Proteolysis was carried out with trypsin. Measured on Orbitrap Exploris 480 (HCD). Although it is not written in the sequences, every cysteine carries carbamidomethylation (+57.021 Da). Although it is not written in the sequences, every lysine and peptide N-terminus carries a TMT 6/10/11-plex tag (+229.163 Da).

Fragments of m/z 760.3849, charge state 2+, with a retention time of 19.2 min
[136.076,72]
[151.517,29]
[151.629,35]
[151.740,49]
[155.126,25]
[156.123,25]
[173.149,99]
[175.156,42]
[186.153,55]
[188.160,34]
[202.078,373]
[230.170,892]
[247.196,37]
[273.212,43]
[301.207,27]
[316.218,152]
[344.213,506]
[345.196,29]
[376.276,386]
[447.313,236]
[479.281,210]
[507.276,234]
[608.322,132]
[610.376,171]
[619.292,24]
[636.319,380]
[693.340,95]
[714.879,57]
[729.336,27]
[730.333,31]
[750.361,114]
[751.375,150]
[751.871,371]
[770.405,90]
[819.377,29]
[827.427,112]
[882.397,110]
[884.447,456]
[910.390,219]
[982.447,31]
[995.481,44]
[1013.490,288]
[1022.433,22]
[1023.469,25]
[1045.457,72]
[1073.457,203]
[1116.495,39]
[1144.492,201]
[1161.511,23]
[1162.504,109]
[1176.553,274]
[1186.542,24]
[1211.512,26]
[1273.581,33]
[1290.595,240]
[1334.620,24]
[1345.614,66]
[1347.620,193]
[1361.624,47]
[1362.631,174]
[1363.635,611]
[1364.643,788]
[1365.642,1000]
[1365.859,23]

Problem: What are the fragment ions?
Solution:
- tag ion, 230.170
- b1, 344.213
- y6, 884.447
- y1, 376.276
- b3, 636.319
- p-17^2, 751.871
- y7, 1013.490
- y8, 1176.553
- y2, 447.313
- b2, 507.276
- b6, 910.390
- a2, 479.281
- b7, 1073.457
- b8, 1144.492
- y3, 610.376
- a1, 316.218
- p-18^2, 751.375
- a3, 608.322
- b5, 750.361
- y5, 827.427
- a6, 882.397
- b4, 693.340
- y4, 770.405
- a7, 1045.457
- Y immonium, 136.076
- y7-18, 995.481
- a8, 1116.495
- b3-17, 619.292

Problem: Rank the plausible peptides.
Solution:
1. NYEGGCYAK: 99%

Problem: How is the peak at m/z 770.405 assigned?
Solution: m/z 770.405 is y4: the last 4 residues (CYAK), charge 1+.

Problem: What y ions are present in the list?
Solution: y1, y2, y3, y4, y5, y6, y7 and y8.

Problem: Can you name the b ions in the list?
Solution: b1, b2, b3, b4, b5, b6, b7 and b8.

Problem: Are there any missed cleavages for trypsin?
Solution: Missed cleavages: none.